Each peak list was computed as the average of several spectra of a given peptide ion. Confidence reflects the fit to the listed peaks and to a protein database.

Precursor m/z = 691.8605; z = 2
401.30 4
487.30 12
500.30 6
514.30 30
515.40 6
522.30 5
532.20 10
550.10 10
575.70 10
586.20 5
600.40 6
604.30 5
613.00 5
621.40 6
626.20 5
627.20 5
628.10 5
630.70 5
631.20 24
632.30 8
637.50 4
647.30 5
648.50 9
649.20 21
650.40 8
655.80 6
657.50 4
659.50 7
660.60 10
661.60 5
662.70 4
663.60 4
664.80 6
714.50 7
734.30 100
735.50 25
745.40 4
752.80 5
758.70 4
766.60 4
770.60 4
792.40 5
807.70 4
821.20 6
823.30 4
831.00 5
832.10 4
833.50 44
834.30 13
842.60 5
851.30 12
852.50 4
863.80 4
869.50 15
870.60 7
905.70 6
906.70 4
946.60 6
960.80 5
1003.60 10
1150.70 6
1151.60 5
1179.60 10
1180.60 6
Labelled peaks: 734.30 (y7); 833.50 (y8); 514.30 (y5); 631.20 (b6-H2O); 649.20 (b6); 869.50 (b8); 851.30 (b8-H2O); 550.10 (b5); 575.70 (y11++); 532.20 (b5-H2O); 1179.60 (b11); 1003.60 (y10); 632.30 (b6-H2O iso1); 870.60 (b8 iso1); 515.40 (y5 iso1); 1150.70 (y11); 946.60 (y9); 1180.60 (b11 iso1); 522.30 (a5)
Putative peptide: MTFGLVGYPNVGK
Conf.: 0.99
Modifications: none
Molecular formula: C64H99N15O17S
Calculated monoisotopic mass: 1381.7064 Da
Bonds covered: 7 of 12
From protein: Large subunit GTPase 1 (lsg1, Q10190)
Location: 302-314
Species: Schizosaccharomyces pombe

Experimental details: Organism: Schizosaccharomyces pombe. Acquired with CID fragmentation. Fragment m/z values are accurate only to about 0.5.